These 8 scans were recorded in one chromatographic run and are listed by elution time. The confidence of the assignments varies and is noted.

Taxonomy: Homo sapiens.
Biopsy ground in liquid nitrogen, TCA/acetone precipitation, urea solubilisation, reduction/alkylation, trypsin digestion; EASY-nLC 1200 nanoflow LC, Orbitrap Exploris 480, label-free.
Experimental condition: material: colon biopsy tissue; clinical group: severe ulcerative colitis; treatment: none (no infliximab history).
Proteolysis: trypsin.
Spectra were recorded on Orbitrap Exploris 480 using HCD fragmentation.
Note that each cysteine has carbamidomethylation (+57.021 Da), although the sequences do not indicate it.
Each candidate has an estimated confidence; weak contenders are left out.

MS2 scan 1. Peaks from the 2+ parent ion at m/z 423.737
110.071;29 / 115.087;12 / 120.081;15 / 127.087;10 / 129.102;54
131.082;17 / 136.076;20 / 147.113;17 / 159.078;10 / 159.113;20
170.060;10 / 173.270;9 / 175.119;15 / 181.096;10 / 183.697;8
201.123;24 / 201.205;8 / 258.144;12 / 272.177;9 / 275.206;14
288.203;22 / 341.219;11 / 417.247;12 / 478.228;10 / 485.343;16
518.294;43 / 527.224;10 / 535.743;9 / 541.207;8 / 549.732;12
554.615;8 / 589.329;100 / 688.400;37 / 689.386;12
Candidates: {"ASVATELR": 0.99}
PTMs: none | Formula: C35H63N11O13 | Specificity: one end was not made by the enzyme
Fragment annotation: [(589.329, "y5"), (518.294, "y4"), (688.400, "y6"), (288.203, "y2"), (131.082, "a2"), (175.119, "y1"), (417.247, "y3"), (258.144, "b3"), (159.078, "b2")]

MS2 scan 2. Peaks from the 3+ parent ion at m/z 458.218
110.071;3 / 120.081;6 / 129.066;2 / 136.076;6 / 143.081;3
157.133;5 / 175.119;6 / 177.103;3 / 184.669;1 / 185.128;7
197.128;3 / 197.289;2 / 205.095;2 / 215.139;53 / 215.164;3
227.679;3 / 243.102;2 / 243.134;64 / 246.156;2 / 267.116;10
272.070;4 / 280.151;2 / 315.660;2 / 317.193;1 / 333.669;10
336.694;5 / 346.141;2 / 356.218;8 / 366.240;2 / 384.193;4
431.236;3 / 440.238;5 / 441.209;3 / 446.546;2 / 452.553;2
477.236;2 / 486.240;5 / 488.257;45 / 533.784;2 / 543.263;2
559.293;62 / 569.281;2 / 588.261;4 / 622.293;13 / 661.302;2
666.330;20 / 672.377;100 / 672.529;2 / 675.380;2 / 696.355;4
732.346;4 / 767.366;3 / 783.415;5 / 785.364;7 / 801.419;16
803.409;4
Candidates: {"QCLGFTPEHQR": 0.90}
PTMs: only the fixed ones | Formula: C58H89N19O18S | Specificity: one end was not made by the enzyme
Fragment annotation: [(666.330, "y5"), (333.669, "y5²⁺"), (175.119, "y1"), (120.081, "imm F"), (440.238, "y3"), (486.240, "y8²⁺"), (588.261, "b5-H2O"), (272.070, "b2-NH3"), (384.193, "y6²⁺"), (767.366, "y6"), (110.071, "imm H"), (477.236, "y8-H2O²⁺"), (569.281, "y4"), (533.784, "y9-H2O²⁺")]

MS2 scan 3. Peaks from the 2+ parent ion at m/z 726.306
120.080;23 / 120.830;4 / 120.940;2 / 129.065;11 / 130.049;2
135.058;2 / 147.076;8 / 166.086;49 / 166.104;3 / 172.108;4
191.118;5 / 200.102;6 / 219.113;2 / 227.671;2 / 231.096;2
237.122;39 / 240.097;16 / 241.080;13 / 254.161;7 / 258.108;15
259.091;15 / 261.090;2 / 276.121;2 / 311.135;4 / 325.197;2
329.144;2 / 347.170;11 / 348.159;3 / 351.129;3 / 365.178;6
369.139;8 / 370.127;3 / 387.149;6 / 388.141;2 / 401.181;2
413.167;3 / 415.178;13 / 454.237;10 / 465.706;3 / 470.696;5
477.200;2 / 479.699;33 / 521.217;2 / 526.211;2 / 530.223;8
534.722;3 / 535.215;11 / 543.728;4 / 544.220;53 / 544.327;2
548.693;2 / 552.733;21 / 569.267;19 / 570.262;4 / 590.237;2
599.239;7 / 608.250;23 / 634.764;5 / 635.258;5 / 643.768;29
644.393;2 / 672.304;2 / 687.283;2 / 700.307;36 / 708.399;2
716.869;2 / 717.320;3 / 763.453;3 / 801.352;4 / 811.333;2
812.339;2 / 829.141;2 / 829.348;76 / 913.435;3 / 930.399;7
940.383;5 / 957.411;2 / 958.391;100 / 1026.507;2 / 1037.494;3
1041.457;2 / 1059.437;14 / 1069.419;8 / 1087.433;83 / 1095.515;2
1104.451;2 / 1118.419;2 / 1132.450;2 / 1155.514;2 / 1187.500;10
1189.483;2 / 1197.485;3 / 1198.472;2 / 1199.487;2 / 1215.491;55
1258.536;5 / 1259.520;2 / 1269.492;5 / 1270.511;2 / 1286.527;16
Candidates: {"RPAEDMEEEQAF": 0.99}
PTMs: none | Formula: C60H90N16O24S | Specificity: one end was not made by the enzyme
Fragment annotation: [(958.391, "b8"), (1087.433, "b9"), (829.348, "b7"), (1215.491, "b10"), (544.220, "b9²⁺"), (166.086, "y1"), (237.122, "y2"), (700.307, "b6"), (479.699, "b8²⁺"), (643.768, "b11²⁺"), (120.080, "imm F"), (608.250, "b10²⁺"), (569.267, "b5"), (240.097, "int. EQ-H2O"), (1286.527, "b11"), (258.108, "int. EQ"), (259.091, "int. EE"), (1059.437, "a9"), (241.080, "int. EE-H2O"), (415.178, "b7²⁺"), (535.215, "b9-H2O²⁺"), (347.170, "y3-H2O"), (454.237, "b4"), (1187.500, "a10"), (369.139, "int. EEQ-H2O"), (1069.419, "b9-H2O"), (930.399, "a8"), (599.239, "b10-H2O²⁺"), (254.161, "b2"), (387.149, "int. EEQ"), (200.102, "int. QA"), (365.178, "y3"), (1269.492, "b11-NH3"), (635.258, "b11-NH3²⁺"), (940.383, "b8-H2O"), (1258.536, "a11"), (634.764, "b11-H2O²⁺"), (470.696, "b8-H2O²⁺"), (172.108, "int. QA-CO"), (311.135, "int. EQA-H2O"), (801.352, "a7"), (1197.485, "b10-H2O"), (413.167, "int. PAED"), (477.200, "y4-NH3"), (231.096, "int. EE-CO"), (329.144, "int. EQA"), (812.339, "b7-H2O M+1"), (325.197, "b3"), (811.333, "b7-H2O"), (261.090, "int. ME"), (219.113, "y2-H2O")]

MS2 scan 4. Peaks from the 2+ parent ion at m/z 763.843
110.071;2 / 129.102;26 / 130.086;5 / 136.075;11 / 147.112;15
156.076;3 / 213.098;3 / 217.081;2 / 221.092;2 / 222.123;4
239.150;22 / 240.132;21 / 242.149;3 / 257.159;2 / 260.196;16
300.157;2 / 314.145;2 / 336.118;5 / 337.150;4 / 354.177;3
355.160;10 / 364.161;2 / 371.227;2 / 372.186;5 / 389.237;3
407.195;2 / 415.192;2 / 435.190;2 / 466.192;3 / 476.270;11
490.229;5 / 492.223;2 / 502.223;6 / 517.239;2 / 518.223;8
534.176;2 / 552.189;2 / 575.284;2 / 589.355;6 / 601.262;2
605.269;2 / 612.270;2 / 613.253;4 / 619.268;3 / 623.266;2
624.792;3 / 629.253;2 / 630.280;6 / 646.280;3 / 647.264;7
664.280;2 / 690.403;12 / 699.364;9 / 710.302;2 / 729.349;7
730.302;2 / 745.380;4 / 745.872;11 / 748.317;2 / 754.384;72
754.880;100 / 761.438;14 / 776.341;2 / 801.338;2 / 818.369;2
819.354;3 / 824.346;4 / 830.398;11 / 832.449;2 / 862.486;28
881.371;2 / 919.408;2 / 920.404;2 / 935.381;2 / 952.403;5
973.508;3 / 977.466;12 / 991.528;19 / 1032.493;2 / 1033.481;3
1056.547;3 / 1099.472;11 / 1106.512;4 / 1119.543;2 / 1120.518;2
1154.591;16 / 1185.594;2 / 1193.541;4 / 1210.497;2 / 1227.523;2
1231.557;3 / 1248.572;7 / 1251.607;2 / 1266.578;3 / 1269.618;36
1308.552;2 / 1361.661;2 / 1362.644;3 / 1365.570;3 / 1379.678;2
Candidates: {"ADLQFQNSSEMEK": 0.90}
PTMs: none | Formula: C63H99N17O25S | Specificity: one end was not made by the enzyme
Fragment annotation: [(129.102, "y1-H2O"), (147.112, "y1"), (1099.472, "y9"), (518.223, "y4-H2O"), (130.086, "y1-NH3"), (952.403, "y8"), (824.346, "y7"), (710.302, "y6"), (935.381, "y8-NH3"), (1210.497, "y10-NH3"), (605.269, "y5-H2O"), (1227.523, "y10"), (300.157, "b3"), (623.266, "y5"), (407.195, "y3"), (575.284, "b5")]

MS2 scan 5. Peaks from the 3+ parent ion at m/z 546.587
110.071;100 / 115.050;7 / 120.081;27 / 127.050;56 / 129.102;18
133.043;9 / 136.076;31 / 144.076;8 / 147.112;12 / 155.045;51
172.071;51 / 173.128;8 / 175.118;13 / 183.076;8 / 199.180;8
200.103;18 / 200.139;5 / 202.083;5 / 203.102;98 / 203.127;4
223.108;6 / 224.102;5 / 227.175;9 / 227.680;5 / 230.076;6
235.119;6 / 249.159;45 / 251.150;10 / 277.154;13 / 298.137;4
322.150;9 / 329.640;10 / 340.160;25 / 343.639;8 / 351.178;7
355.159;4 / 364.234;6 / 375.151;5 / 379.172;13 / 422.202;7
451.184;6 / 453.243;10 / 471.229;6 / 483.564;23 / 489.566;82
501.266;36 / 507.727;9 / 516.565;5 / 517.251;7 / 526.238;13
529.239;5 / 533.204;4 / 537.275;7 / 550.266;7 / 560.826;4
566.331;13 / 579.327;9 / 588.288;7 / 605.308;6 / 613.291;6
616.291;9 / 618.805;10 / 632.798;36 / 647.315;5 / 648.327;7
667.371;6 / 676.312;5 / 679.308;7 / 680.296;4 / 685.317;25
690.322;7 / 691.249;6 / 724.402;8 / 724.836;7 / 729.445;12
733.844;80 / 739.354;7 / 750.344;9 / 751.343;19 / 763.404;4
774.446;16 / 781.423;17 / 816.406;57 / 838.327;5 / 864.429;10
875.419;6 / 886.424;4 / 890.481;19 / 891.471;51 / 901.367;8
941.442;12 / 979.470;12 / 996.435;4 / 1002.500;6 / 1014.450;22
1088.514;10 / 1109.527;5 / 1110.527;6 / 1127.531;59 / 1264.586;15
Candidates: {"GNPGSHFCGGTLIHPS": 0.99}
PTMs: only the fixed ones | Formula: C70H104N22O22S | Specificity: one end was not made by the enzyme
Fragment annotation: [(110.071, "imm H"), (203.102, "y2"), (489.566, "y14³⁺"), (733.844, "y14²⁺"), (172.071, "b2"), (155.045, "b2-NH3"), (120.081, "imm F"), (340.160, "y3"), (685.317, "y13²⁺"), (781.423, "y8"), (566.331, "y5"), (379.172, "int. PGSH"), (526.238, "int. PGSHF"), (941.442, "y9"), (1088.514, "y10"), (453.243, "y4"), (322.150, "y3-H2O"), (133.043, "imm C(cam)"), (144.076, "a2"), (724.402, "y7"), (724.836, "y14-H2O²⁺"), (667.371, "y6"), (613.291, "y11²⁺"), (471.229, "y9²⁺"), (364.234, "int. LIH"), (676.312, "y13-H2O²⁺"), (533.204, "b6-NH3"), (763.404, "y8-H2O")]

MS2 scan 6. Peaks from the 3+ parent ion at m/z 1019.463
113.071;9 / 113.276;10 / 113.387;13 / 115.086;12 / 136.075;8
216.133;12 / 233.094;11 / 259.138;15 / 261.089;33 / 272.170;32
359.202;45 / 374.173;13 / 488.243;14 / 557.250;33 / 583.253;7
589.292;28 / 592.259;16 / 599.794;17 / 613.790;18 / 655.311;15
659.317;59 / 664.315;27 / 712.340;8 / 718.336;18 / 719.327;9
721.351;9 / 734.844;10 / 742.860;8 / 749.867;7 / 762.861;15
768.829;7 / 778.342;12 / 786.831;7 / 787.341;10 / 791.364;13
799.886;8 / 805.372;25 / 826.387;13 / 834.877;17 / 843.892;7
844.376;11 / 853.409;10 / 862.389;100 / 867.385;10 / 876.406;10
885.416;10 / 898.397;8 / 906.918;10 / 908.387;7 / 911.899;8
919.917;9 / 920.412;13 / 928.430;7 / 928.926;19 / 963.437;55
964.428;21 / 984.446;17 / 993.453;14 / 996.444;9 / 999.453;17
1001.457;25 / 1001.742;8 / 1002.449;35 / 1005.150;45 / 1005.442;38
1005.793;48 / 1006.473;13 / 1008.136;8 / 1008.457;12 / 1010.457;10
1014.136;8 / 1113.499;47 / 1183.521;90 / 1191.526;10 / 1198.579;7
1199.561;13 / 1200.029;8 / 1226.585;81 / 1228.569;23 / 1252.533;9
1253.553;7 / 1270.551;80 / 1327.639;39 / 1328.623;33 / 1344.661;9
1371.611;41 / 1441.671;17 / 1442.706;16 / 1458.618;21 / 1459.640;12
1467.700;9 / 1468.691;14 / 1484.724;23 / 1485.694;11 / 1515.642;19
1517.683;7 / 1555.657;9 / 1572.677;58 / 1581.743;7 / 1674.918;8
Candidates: {"MELERPGGNEITR(cit)GGSTSYGTGSETESPR": 0.99}
PTMs: citrullination on R13 | Formula: C123H198N38O51S
Fragment annotation: [(862.389, "y8"), (1183.521, "y11"), (1226.585, "b11"), (1270.551, "y12"), (659.317, "b5"), (1572.677, "y16"), (963.437, "y9"), (1113.499, "b10"), (359.202, "y3"), (1371.611, "y13"), (1327.639, "b12"), (1002.449, "y10-H2O"), (557.250, "b10²⁺"), (261.089, "b2"), (272.170, "y2"), (589.292, "y5"), (664.315, "b12²⁺"), (805.372, "y7"), (1484.724, "b13"), (1458.618, "y14"), (928.926, "b18-NH3²⁺"), (1515.642, "y15"), (613.790, "b11²⁺"), (718.336, "y6"), (984.446, "b9"), (834.877, "b16-NH3²⁺"), (592.259, "y11²⁺"), (762.861, "b14-NH3²⁺"), (655.311, "b12-H2O²⁺"), (259.138, "int. TR(cit)"), (488.243, "y4"), (1468.691, "b13-NH3 M+1"), (1199.561, "y24²⁺"), (374.173, "b3"), (791.364, "b15-NH3²⁺"), (778.342, "y16-NH3²⁺"), (233.094, "a2"), (844.376, "y8-H2O"), (906.918, "y18-H2O²⁺"), (885.416, "b17-NH3²⁺"), (1010.457, "b19-NH3²⁺"), (1555.657, "y16-NH3"), (1467.700, "b13-NH3"), (1252.533, "y12-H2O"), (136.075, "imm Y"), (742.860, "b13²⁺"), (799.886, "b15²⁺"), (928.430, "b18-H2O²⁺"), (583.253, "y11-H2O²⁺"), (1198.579, "a11"), (1581.743, "b15-NH3"), (1253.553, "y12-NH3"), (786.831, "y16²⁺")]

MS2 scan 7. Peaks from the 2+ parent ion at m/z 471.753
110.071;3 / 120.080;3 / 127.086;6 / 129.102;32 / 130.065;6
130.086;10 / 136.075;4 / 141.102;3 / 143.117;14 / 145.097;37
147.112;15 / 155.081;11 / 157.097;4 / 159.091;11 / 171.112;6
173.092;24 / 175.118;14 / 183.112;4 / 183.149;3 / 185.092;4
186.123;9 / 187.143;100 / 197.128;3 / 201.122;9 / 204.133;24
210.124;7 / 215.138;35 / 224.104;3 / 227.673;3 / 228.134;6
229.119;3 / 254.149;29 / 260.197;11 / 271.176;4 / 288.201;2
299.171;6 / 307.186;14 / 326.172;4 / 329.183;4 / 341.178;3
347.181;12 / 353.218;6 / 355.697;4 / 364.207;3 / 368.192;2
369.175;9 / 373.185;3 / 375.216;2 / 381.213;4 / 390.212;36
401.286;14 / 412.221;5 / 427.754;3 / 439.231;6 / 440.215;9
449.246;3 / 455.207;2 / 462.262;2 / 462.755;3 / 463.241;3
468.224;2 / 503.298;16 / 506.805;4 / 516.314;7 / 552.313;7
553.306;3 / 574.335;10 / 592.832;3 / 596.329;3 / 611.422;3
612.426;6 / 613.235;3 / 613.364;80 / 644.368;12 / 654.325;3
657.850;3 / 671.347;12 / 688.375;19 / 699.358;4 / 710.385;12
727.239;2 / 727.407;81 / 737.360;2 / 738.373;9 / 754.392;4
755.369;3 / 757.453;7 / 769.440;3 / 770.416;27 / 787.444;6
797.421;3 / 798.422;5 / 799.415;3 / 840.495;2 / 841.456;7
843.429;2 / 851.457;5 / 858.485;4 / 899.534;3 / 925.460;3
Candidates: none found

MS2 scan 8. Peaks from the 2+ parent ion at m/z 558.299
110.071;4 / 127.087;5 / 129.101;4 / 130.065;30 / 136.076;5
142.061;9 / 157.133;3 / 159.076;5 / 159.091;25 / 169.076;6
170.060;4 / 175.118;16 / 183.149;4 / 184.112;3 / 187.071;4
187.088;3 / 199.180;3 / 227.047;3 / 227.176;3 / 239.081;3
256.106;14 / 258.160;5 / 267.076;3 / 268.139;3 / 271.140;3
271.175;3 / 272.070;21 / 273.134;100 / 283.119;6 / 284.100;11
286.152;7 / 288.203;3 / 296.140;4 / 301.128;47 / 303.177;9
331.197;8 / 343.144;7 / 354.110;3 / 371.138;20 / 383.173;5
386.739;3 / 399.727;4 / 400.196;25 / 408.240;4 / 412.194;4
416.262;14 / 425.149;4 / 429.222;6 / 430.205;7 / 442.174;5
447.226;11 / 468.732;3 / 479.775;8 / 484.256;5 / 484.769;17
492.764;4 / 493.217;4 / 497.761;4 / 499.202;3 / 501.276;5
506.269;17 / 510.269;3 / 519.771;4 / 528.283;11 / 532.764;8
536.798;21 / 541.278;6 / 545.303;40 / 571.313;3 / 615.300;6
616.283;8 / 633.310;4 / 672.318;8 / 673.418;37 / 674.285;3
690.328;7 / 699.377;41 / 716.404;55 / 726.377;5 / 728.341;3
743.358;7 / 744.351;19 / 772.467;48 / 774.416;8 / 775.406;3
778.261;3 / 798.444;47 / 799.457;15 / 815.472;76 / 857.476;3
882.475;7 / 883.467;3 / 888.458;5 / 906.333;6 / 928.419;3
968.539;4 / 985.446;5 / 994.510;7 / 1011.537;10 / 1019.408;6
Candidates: {"NWVK(carb)ELQR": 0.90}
PTMs: carbamylation on K4 | Formula: C49H78N16O14
Fragment annotation: [(273.134, "a2"), (815.472, "y6"), (716.404, "y5"), (301.128, "b2"), (798.444, "y6-NH3"), (699.377, "y5-NH3"), (545.303, "y4"), (159.091, "imm W"), (400.196, "b3"), (175.118, "y1"), (416.262, "y3"), (284.100, "b2-NH3"), (303.177, "y2"), (286.152, "b4²⁺"), (283.119, "b2-H2O"), (383.173, "b3-NH3"), (501.276, "y7²⁺"), (492.764, "y7-NH3²⁺"), (399.727, "y6-NH3²⁺"), (408.240, "y6²⁺"), (271.175, "int. VK(carb)")]